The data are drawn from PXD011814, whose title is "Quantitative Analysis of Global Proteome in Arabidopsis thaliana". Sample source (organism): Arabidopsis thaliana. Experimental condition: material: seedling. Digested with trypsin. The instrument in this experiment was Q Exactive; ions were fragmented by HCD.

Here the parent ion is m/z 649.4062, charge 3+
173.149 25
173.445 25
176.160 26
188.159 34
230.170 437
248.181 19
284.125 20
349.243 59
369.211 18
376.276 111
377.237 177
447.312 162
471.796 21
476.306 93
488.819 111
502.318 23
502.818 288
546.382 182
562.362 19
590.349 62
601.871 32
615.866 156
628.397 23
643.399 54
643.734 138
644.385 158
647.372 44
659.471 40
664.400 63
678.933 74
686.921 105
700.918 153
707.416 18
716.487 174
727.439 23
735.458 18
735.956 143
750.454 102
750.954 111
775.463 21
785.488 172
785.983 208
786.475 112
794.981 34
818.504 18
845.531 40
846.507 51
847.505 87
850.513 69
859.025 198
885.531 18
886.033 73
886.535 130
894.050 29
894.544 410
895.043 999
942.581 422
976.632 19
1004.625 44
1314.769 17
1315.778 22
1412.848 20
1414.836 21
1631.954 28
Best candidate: (tmt)-FVNGK(tmt)PEGIVAK(tmt)
Confidence in the match: secure
Alternatives: none in contention
Calculated monoisotopic mass: 1945.1969 Da
Precursor mass error: -0.1 ppm
Bond coverage: 11 of 11
Measured neutral mass: 1945.197 Da
Ions assigned:
230.17	whole tag
942.58	y7
502.82	b5^2+
785.98	y11^2+ iso1
546.38	y3
377.24	b1
716.49	y5
785.49	y11^2+
447.31	y2
615.87	b7^2+
700.92	b9^2+
735.96	y10^2+
643.73	prec-NH3^3+
376.28	y1
750.95	b10^2+ iso1
750.45	b10^2+
476.31	b2
678.93	y9^2+
590.35	b3
349.24	a1
643.40	prec-H2O^3+
647.37	b4
1004.63	b5
659.47	y4
845.53	y6
727.44	y10-NH3^2+
628.40	int VNGK(tmt)
471.80	y7^2+
284.13	int PEG
976.63	a5